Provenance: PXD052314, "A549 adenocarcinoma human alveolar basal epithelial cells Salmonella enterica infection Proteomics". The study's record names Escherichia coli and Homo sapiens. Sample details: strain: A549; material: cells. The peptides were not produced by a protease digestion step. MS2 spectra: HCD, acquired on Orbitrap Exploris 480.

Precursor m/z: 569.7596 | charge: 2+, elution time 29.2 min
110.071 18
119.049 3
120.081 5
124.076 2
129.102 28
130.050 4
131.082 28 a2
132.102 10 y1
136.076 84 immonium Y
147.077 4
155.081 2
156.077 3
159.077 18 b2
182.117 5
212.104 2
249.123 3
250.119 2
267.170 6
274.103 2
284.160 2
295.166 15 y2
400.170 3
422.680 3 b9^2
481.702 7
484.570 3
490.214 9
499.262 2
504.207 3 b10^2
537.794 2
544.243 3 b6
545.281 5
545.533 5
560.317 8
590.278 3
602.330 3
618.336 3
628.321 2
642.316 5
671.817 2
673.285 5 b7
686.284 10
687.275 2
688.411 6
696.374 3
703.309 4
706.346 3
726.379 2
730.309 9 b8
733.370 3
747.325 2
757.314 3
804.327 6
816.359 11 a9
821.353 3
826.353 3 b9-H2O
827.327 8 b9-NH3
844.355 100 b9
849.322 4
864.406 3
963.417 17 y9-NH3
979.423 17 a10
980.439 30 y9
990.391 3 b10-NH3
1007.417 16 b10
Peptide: SAGGRDEGNYL, confident
Modified residues: none
Cleavages seen: 6 of 10
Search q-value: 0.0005
Source protein: Annexin A4 (ANXA4, P09525)
Location: 156-166
Organism: Homo sapiens